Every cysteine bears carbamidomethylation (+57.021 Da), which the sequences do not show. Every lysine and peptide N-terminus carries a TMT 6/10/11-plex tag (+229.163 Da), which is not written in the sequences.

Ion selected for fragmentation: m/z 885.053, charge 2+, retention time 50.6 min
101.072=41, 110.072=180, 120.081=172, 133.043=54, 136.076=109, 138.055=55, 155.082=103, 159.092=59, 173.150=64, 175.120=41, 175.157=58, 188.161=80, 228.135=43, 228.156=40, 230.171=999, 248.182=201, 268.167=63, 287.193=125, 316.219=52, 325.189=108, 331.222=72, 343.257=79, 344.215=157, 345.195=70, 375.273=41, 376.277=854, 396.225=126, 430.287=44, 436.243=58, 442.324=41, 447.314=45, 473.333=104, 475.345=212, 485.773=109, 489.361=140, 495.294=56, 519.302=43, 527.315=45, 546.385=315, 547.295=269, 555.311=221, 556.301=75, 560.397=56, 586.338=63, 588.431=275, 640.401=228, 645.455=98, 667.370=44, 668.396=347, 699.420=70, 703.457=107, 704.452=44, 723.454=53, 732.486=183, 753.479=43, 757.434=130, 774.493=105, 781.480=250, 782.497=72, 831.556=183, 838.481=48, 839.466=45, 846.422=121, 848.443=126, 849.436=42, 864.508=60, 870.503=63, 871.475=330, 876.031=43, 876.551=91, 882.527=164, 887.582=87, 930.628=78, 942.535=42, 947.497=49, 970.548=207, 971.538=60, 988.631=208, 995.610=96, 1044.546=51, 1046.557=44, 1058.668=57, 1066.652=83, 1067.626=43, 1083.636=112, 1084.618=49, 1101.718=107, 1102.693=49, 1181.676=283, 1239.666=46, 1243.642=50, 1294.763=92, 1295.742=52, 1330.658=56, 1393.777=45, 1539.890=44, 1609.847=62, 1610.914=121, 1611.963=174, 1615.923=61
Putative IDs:
1. GGPNIITLADIVK - near certain
Mods: only the fixed ones
Chemical formula: C75[13C]8H143N17[15N]2O22
Calculated monoisotopic mass: 1768.0864 Da
Explained intensity: 44%
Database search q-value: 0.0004
Observed mass: 1768.091 Da
Order not shown by the fragments: P3-N4
Peak assignments: 230.171 -> cleaved tag | 376.277 -> y1 | 668.396 -> b5 | 1181.676 -> b10 | 588.431 -> y3 | 781.480 -> b6 | 640.401 -> a5 | 555.311 -> b4 | 475.345 -> y2 | 988.631 -> y7 | 882.527 -> b7 | 344.215 -> b2 | 287.193 -> b1 | 325.189 -> internal PNI | 703.457 -> y4 | 1101.718 -> y8 | 774.493 -> y5 | 995.610 -> b8 | 1294.763 -> b11 | 887.582 -> y6 | 1066.652 -> b9 | 316.219 -> a2 | 527.315 -> a4 | 704.452 -> y11-H2O++

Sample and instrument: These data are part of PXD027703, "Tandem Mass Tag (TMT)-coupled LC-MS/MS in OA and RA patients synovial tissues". Sample organism: Homo sapiens. Recorded for this sample: run type: fraction series; material: synovial tissue; mixed groups: rheumatoid arthritis pools and osteoarthritis pools; extract: high pH reversed-phase peptide fraction. Peptides were produced with trypsin as the protease. MS instrument: Q Exactive | fragmentation: HCD.